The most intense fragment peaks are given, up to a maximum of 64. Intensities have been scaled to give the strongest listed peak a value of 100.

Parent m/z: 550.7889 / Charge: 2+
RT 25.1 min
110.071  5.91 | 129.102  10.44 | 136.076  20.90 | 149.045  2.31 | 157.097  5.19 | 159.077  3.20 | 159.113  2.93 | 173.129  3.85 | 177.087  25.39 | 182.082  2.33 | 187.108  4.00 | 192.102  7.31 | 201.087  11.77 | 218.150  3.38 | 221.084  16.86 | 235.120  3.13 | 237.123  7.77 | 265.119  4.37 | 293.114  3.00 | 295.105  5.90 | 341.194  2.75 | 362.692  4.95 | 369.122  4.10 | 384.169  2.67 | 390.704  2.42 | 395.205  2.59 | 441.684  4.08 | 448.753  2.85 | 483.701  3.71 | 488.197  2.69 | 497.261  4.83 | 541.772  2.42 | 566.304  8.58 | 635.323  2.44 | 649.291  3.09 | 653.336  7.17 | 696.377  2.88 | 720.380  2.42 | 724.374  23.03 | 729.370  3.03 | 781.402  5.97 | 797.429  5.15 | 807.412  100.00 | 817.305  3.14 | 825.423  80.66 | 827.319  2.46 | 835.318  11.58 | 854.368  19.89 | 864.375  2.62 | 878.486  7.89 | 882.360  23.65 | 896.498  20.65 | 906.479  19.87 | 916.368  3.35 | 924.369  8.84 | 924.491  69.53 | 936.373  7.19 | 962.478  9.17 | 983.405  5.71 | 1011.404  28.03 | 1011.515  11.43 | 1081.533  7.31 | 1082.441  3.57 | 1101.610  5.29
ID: SPRPGSAATVSA
Confidence: firm, 99%
Mods: none
Chemical formula: C45H77N15O17
Share of listed intensity explained: 57%
Backbone bonds with an ion: 6 of 11
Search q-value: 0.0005
Protein match: Signal recognition particle subunit SRP72 (SRP72, O76094)
Taxon: Homo sapiens
Neutral mass: 1099.563 Da
Matched peaks: 177.087: y2 +SA, 341.194: b3 +SPR, 653.336: b7, 724.374: b8 +A, 362.692: b8 2+, 825.423: b9 +T, 924.491: b10 +V, 1011.515: b11 +S, 159.077: y2-H2O, 635.323: b7-H2O, 807.412: b9-H2O, 906.479: b10-H2O, 497.261: b11-H2O 2+, 157.097: a2, 696.377: a8, 797.429: a9, 896.498: a10, 159.113: int. VS-CO, 187.108: int. VS, 566.304: int. PRPGSA

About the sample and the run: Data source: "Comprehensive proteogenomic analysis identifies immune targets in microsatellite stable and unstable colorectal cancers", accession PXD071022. The biological material was derived from Homo sapiens. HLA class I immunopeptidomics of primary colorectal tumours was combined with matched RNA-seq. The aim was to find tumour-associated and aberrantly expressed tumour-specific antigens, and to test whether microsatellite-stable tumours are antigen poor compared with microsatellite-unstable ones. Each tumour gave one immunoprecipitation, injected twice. Recorded for this sample: material: primary tumor tissue (large intestine); clinical group: mucinous adenocarcinoma; extract: HLA class I peptides (W6/32 immunoprecipitation). Note that the peptides were measured with no protease digestion. The mass spectrometer was Orbitrap Ascend.